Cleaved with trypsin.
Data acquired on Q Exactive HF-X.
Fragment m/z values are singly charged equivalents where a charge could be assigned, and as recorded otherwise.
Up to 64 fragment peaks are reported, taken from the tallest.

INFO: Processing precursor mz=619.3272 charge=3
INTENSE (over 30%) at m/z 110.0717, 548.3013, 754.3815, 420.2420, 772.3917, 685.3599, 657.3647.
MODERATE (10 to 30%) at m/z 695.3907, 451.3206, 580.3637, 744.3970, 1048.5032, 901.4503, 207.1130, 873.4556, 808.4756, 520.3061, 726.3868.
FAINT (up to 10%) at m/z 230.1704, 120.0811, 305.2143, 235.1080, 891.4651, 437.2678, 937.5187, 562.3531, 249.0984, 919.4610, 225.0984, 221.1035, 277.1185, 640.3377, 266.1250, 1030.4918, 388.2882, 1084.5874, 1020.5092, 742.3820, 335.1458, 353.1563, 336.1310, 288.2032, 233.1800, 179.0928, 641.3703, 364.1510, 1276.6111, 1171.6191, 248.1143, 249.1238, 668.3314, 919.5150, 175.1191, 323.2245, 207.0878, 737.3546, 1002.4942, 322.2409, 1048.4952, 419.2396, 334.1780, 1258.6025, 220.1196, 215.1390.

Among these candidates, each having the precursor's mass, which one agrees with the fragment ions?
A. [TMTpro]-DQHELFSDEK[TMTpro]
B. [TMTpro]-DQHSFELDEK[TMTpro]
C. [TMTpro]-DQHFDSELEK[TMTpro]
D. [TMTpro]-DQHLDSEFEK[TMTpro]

Answer: B

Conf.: confident, 99%
Peak annotations:
- immonium H, 110.0717
- b2, 548.3013
- b4-H2O, 754.3815
- b1, 420.2420
- b4, 772.3917
- b3, 685.3599
- a3, 657.3647
- y3, 695.3907
- y1, 451.3206
- y2, 580.3637
- a4, 744.3970
- b6, 1048.5032
- b5-H2O, 901.4503
- int. SF-CO, 207.1130
- y4, 808.4756
- a2, 520.3061
- immonium F, 120.0811
- whole tag, 305.2143
- int. SF, 235.1080
- a5, 891.4651
- y5, 937.5187
- y2-H2O, 562.3531
- b5, 919.4610
- int. HS, 225.0984
- int. FE, 277.1185
- int. QH, 266.1250
- b6-H2O, 1030.4918
- y6, 1084.5874
- a6, 1020.5092
- int. QHS-H2O, 335.1458
- int. QHS, 353.1563
- int. SFE, 364.1510
- b8, 1276.6111
- y7, 1171.6191
- int. FE-CO, 249.1238
- b3-NH3, 668.3314
- y5-H2O, 919.5150
- int. HS-H2O, 207.0878
- b3-H2O^2, 334.1780
- b8-H2O, 1258.6025